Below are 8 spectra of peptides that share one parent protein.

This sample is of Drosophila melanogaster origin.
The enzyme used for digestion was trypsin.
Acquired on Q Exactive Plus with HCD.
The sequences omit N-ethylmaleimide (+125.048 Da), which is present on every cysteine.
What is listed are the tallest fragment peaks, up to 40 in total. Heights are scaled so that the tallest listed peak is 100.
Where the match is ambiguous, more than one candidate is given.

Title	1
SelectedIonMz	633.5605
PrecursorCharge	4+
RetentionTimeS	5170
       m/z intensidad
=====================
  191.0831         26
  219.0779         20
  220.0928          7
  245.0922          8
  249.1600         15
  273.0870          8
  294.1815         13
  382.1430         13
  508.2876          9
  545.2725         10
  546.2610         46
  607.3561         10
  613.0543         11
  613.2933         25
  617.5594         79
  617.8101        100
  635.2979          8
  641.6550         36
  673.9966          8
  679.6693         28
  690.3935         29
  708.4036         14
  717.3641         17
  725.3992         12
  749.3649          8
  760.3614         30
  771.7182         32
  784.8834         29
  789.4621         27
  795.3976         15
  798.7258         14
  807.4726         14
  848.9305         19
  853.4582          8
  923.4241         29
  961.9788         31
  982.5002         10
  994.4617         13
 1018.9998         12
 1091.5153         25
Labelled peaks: 617.8101 p-CH4SO++++ 13C, 617.5594 p-CH4SO++++, 641.6550 y(16)+++, 771.7182 y(19)+++, 961.9788 y(16)++, 784.8834 y(13)++, 923.4241 b(16)-H2O++, 679.6693 y(17)+++, 191.0831 a(2)+, 219.0779 b(2)+, 848.9305 y(14)++, 717.3641 y(18)+++, 795.3976 y(20)+++, 382.1430 b(3)+, 294.1815 y(2)+, 1018.9998 y(17)++, 725.3992 y(6)+, 982.5002 y(8)+, 545.2725 b(5)-CH4SO+, 749.3649 y(12)++, 853.4582 y(7)+
Peptide: M(ox)AYINPEKAEEEKEQGNLFFK
Confidence: 99%

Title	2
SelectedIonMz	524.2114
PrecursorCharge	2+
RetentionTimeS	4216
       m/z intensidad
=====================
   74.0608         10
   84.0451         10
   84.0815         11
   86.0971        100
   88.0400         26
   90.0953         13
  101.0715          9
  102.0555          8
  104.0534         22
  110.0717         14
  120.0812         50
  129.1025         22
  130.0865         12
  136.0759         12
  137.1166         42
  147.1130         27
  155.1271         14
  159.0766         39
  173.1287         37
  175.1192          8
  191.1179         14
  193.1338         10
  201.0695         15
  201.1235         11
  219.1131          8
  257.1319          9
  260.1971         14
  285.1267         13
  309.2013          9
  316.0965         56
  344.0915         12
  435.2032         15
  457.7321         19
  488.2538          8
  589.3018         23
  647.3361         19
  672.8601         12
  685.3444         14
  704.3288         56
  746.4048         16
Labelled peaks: 86.0971 immonium L/I, 316.0965 a(2)+, 704.3288 y(5)+, 147.1130 y(1)+, 88.0400 a(1)+, 589.3018 y(4)+, 129.1025 y(1)-H2O+, 260.1971 y(2)+, 130.0865 y(1)-NH3+, 344.0915 b(2)+, 84.0815 immonium K-NH3, 74.0608 immonium T, 488.2538 y(3)+
Peptide: DCDTCIK
Confidence: 99%

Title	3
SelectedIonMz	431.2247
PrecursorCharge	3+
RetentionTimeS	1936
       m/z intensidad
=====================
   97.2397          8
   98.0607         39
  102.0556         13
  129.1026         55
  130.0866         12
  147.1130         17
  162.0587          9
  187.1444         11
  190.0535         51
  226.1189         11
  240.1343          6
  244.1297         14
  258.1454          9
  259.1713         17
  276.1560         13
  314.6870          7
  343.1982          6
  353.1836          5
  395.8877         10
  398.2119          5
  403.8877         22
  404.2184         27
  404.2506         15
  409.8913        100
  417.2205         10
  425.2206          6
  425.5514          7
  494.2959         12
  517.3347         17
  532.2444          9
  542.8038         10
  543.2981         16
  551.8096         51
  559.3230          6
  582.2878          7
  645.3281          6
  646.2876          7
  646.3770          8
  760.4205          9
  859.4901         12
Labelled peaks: 409.8913 p-CH4SO+++, 129.1026 y(1)-H2O+, 190.0535 b(1)+, 551.8096 y(9)++, 147.1130 y(1)+, 259.1713 y(4)++, 517.3347 y(4)+, 543.2981 y(9)-NH3++, 404.2506 y(3)+, 244.1297 DK internal, 276.1560 y(2)+, 102.0556 immonium E, 859.4901 y(7)+, 130.0866 y(1)-NH3+, 494.2959 y(8)++, 542.8038 y(9)-H2O++, 760.4205 y(6)+, 532.2444 b(4)+, 162.0587 a(1)+, 258.1454 y(2)-H2O+, 646.3770 y(5)+, 582.2878 b(5)-CH4SO+, 646.2876 b(5)+, 425.5514 p-NH3+++, 314.6870 y(5)-H2O++, 425.2206 p-H2O+++, 343.1982 DKV internal
Peptide: (ac)-M(ox)DKVNELKEK
Confidence: 99%

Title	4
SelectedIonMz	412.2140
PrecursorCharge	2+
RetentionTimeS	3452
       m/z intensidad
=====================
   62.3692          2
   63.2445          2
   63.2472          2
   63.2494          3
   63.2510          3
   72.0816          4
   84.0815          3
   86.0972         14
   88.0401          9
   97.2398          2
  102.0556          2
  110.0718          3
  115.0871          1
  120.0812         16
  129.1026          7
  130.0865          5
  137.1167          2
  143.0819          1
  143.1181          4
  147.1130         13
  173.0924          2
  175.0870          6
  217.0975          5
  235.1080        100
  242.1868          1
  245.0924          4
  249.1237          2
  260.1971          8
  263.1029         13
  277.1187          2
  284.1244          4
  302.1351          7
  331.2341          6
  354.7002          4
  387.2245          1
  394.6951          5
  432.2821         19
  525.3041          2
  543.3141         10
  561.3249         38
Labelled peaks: 235.1080 a(2)+, 561.3249 y(5)+, 432.2821 y(4)+, 120.0812 immonium F, 86.0972 immonium L/I, 263.1029 b(2)+, 147.1130 y(1)+, 543.3141 y(5)-H2O+, 88.0401 a(1)+, 260.1971 y(2)+, 129.1026 y(1)-H2O+, 302.1351 ETA internal, 331.2341 y(3)+, 130.0865 y(1)-NH3+, 284.1244 ETA-H2O internal, 245.0924 b(2)-H2O+, 354.7002 y(6)++, 84.0815 immonium K-NH3, 102.0556 immonium E, 249.1237 FE-CO internal, 277.1187 FE internal, 173.0924 TA internal, 242.1868 y(2)-H2O+
Peptide: DFETALK
Confidence: 99%

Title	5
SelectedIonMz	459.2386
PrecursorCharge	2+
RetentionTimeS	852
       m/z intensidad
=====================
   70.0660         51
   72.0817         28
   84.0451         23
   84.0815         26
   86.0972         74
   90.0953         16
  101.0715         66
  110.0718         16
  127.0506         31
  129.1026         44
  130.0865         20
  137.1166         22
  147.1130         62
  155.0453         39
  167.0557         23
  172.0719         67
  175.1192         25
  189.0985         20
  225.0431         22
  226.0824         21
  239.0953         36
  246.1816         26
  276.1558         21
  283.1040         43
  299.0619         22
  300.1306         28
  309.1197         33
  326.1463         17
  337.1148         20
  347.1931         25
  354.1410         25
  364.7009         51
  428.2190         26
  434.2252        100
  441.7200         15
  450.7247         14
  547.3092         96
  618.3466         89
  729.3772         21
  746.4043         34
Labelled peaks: 434.2252 y(4)+, 547.3092 y(5)+, 618.3466 y(6)+, 86.0972 immonium L/I, 172.0719 b(2)+, 101.0715 immonium Q, 147.1130 y(1)+, 364.7009 y(7)-H2O++, 129.1026 y(1)-H2O+, 283.1040 b(3)-NH3+, 155.0453 b(2)-NH3+, 746.4043 y(7)+, 300.1306 b(3)+, 84.0815 immonium K-NH3, 354.1410 b(4)-NH3+, 347.1931 y(3)+, 84.0451 immonium E-H2O, 729.3772 y(7)-NH3+, 276.1558 y(2)+, 130.0865 y(1)-NH3+, 450.7247 p-NH3++
Peptide: GNQALSAEK
Confidence: 99%

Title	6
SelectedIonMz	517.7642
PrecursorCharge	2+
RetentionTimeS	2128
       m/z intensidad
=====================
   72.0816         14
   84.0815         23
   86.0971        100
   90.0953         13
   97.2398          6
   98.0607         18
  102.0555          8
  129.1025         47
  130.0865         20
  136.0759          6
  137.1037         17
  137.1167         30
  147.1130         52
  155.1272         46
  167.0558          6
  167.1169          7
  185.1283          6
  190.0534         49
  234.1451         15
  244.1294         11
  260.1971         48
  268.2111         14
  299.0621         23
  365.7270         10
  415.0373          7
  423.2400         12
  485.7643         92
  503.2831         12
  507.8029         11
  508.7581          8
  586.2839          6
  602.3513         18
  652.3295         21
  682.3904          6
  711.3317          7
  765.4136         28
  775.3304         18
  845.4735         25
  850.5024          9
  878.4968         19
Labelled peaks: 86.0971 immonium L/I, 485.7643 p-CH4SO++, 147.1130 y(1)+, 190.0534 b(1)+, 260.1971 y(2)+, 129.1025 y(1)-H2O+, 845.4735 y(7)+, 84.0815 immonium K-NH3, 130.0865 y(1)-NH3+, 775.3304 b(6)+, 602.3513 y(5)+, 72.0816 immonium V, 423.2400 y(7)++, 503.2831 y(4)+, 244.1294 DK internal, 365.7270 y(6)++, 102.0555 immonium E, 508.7581 p-H2O++, 711.3317 b(6)-CH4SO+
Peptide: (ac)-M(ox)DKVNELK
Confidence: 99%

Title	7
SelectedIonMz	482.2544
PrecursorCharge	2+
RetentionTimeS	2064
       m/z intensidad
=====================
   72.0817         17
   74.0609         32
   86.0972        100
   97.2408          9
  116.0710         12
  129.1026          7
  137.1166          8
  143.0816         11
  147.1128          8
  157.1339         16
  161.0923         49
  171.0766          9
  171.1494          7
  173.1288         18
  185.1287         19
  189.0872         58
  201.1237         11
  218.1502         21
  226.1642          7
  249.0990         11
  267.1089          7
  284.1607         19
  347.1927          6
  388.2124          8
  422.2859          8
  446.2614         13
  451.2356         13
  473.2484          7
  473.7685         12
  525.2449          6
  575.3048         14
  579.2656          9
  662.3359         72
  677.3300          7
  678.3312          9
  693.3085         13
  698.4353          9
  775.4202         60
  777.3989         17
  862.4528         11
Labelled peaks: 86.0972 immonium L/I, 662.3359 y(6)+, 775.4202 y(7)+, 189.0872 b(2)+, 161.0923 a(2)+, 74.0609 a(1)+, 218.1502 y(2)+, 284.1607 b(3)-H2O+, 72.0817 immonium V, 575.3048 y(5)+, 446.2614 y(4)+, 201.1237 y(2)-NH3+, 862.4528 y(8)+, 171.0766 b(2)-H2O+, 388.2124 y(7)++, 147.1128 y(1)+, 129.1026 y(1)-H2O+, 473.2484 p-H2O++, 347.1927 y(3)+
Peptide: TSLSEVEAK
Confidence: 99%

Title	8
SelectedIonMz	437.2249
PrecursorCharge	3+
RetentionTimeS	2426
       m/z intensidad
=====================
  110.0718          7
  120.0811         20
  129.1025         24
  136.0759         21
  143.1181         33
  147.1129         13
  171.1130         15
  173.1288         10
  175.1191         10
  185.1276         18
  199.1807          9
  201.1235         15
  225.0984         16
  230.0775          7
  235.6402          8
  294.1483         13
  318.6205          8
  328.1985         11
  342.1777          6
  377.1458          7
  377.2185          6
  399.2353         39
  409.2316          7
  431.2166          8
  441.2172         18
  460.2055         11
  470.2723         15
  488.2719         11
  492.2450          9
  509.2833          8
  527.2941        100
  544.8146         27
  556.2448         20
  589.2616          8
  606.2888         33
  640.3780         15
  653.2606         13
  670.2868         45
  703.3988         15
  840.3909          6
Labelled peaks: 527.2941 b(7)+, 670.2868 y(5)+, 399.2353 b(5)+, 143.1181 GL-CO internal, 606.2888 y(5)-CH4SO+, 129.1025 y(1)-H2O+, 120.0811 b(3)-H2O++, 556.2448 y(4)+, 441.2172 y(3)+, 470.2723 b(6)+, 640.3780 b(8)+, 171.1130 GL internal, 294.1483 y(2)+, 147.1129 y(1)+, 653.2606 y(5)-NH3+, 328.1985 b(4)+, 492.2450 y(4)-CH4SO+, 509.2833 b(7)-H2O+, 235.6402 b(6)++, 431.2166 p-H2O+++, 377.1458 NDF internal, 230.0775 ND internal, 840.3909 y(7)+, 377.2185 y(3)-CH4SO+
Peptide: KGAAAAGLNDFM(ox)K
Confidence: 99%

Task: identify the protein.
Stress-induced-phosphoprotein 1 (Stip1, Q9VPN5).

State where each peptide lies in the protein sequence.
MDKVNELK (1-8), MDKVNELKEK (1-10), GNQALSAEK (11-19), KGAAAAGLNDFMK (78-90), DFETALK (190-196), TSLSEVEAK (287-295), MAYINPEKAEEEKEQGNLFFK (302-322), DCDTCIK (366-372).

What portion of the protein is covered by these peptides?
Coverage 16% (76/490 residues).